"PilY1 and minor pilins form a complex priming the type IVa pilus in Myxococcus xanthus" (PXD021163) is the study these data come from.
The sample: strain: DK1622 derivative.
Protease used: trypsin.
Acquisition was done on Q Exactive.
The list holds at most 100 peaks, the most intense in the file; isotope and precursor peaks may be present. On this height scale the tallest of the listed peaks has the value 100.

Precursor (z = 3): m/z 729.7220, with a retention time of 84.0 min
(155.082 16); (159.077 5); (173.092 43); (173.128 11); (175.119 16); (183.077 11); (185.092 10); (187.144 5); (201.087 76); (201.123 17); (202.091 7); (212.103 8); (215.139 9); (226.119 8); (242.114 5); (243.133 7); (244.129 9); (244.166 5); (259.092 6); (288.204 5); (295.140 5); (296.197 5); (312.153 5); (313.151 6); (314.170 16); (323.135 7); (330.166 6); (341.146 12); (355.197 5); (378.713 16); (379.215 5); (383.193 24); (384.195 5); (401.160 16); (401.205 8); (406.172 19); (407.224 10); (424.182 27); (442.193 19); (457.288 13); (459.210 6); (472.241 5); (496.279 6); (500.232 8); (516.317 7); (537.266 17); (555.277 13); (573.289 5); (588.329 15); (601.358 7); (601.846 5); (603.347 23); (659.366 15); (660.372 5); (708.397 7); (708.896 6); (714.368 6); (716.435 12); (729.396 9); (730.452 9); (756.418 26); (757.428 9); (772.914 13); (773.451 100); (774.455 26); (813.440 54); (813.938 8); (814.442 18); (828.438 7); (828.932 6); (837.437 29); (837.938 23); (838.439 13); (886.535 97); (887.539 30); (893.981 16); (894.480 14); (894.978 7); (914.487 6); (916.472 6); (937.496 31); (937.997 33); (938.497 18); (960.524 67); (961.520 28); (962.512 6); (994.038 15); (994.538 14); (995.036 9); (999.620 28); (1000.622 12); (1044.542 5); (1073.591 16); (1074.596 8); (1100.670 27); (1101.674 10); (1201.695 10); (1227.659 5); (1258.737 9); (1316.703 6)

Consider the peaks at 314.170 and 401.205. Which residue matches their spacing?
Taking the difference yields 87.035, in agreement with serine (S), residue mass 87.032.

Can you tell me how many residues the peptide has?
20 residues.

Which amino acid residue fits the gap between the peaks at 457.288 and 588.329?
Difference 131.041, in line with methionine (M) (residue mass 131.040).

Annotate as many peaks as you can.
244.166 is y_2 +PK | 457.288 is y_4 +GR | 588.329 is y_5 +M | 659.366 is y_6 +A | 756.418 is y_7 +P | 378.713 is y_7++ | 813.440 is y_8 +G | 407.224 is y_8++ | 1073.591 is y_10 +IF | 1201.695 is y_11 +K | 1316.703 is y_12 +D | 708.397 is y_13++ +V | 772.914 is y_14++ +E | 837.437 is y_15++ +E | 893.981 is y_16++ +I | 937.496 is y_17++ +S | 994.038 is y_18++ +L | 201.087 is b_2 +AE | 314.170 is b_3 +L | 401.205 is b_4 +S | 1227.659 is b_11 | 472.241 is y_9-NH3++ | 828.438 is y_15-H2O++ | 183.077 is b_2-H2O | 383.193 is b_4-H2O | 496.279 is b_5-H2O | 173.092 is a_2 | 155.082 is internal GP | 173.128 is internal LS-CO | 201.123 is internal LS | 215.139 is internal EL-CO | 226.119 is internal GPA | 243.133 is internal EL | 244.129 is internal DK | 259.092 is internal EE | 312.153 is internal ELS-H2O | 330.166 is internal ELS | 459.210 is internal SIEE | 202.091 is b_2 isotope | 379.215 is y_7++ isotope | 384.195 is b_4-H2O isotope | 660.372 is y_6 isotope | 708.896 is y_13++ isotope | 757.428 is y_7 isotope | 814.442 is y_8 isotope | 837.938 is y_15++ isotope | 838.439 is y_15++ 2nd isotope | 894.480 is y_16++ isotope | 894.978 is y_16++ 2nd isotope | 937.997 is y_17++ isotope | 938.497 is y_17++ 2nd isotope | 994.538 is y_18++ isotope | 995.036 is y_18++ 2nd isotope | 1074.596 is y_10 isotope

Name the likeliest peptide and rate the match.
AELSIEEVDKIFGPAMGRPK
Estimated confidence: 99%
Likely co-fragmented peptide: EAGTTILGLSEVIR [z=2] - 175.119 is y_1 | 288.204 is y_2 | 516.317 is y_4 | 573.289 is b_6 | 603.347 is y_5 | 716.435 is y_6 | 773.451 is y_7 | 886.535 is y_8 | 999.620 is y_9 | 1100.670 is y_10 | 1258.737 is y_12